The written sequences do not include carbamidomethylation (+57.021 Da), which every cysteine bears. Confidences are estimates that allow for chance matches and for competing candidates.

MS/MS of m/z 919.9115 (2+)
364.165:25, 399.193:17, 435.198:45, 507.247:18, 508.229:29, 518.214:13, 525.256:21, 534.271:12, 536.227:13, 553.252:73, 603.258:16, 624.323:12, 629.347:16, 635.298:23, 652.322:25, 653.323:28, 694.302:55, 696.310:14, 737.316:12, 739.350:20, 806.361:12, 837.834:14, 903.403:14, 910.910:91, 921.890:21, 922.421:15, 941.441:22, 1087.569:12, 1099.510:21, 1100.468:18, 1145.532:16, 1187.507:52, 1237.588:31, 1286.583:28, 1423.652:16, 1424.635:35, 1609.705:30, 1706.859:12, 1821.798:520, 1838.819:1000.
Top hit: QTWHVSCFVCVACGK (99%)
Modifications: only the fixed ones; Formula: C79H119N23O22S3; Calculated mass: 1837.8062 Da; Mass error: +1.2 ppm; Share of listed intensity explained: 64%; Bond coverage: 9 of 14; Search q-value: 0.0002; Taxon: Homo sapiens; Neutral mass: 1837.808 Da; Order not fixed by the main ion series: Q1-T2, C7-V9, C13-K15
Marked peaks:
m/z 364.165: y3+
m/z 435.198: y4+
m/z 525.256: a4+
m/z 534.271: y5+
m/z 536.227: b4-NH3+
m/z 553.252: b4+
m/z 624.323: a5+
m/z 635.298: b5-NH3+
m/z 652.322: b5+
m/z 694.302: y6+
m/z 739.350: b6+
m/z 910.910: precursor-H2O++
m/z 1100.468: y9+
m/z 1145.532: b9+
m/z 1187.507: y10+
m/z 1286.583: y11+
m/z 1423.652: y12+
m/z 1609.705: y13+
m/z 1838.819: precursor+

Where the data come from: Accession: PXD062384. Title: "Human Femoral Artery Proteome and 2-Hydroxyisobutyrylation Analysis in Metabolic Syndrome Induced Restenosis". Sampled organism(s): Homo sapiens. Proteolytic enzyme: trypsin. The spectra were recorded on timsTOF Pro. The peak lists were processed by MaxQuant, which moves fragments of known charge to their 1+ m/z.